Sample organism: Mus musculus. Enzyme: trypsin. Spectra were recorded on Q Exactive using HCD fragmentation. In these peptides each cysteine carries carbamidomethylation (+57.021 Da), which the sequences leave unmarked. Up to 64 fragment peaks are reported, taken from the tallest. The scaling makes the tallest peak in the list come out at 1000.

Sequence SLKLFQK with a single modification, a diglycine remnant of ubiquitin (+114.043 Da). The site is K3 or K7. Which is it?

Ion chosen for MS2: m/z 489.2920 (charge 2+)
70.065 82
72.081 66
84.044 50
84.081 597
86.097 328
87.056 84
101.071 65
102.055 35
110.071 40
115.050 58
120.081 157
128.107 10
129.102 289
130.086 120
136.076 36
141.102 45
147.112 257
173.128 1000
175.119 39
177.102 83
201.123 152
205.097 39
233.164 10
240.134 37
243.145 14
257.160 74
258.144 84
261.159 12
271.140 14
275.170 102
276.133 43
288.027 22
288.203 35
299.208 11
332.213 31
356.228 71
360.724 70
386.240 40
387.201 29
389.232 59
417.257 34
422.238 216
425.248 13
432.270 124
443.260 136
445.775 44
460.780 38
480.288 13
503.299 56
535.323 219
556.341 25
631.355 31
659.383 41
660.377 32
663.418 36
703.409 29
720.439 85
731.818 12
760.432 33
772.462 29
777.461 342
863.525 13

The residue carrying it is K3: SLK[+114.0429]LFQK. When tested against y1 at 147.112, y3 at 422.238 and y4 at 535.323, the placement at K3 holds and the placement at K7 does not.

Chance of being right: 95%
Ion assignments: 147.112 (y1), 275.170 (y2), 422.238 (y3), 535.323 (y4), 777.461 (y5), 389.232 (y5^2), 445.775 (y6^2), 201.123 (b2), 443.260 (b3), 556.341 (b4), 703.409 (b5), 129.102 (y1-H2O), 130.086 (y1-NH3), 257.160 (y2-H2O), 258.144 (y2-NH3), 760.432 (y5-NH3), 425.248 (b3-H2O), 173.128 (a2), 480.288 (precursor-H2O^2), 233.164 (int LF-CO), 261.159 (int LF), 276.133 (int FQ), 356.228 (int LK[+114.0429]), 503.299 (int K[+114.0429]LF), 631.355 (int K[+114.0429]LFQ), 84.044 (immonium Q-NH3), 84.081 (immonium K-NH3), 86.097 (immonium L/I), 101.071 (immonium Q), 120.081 (immonium F)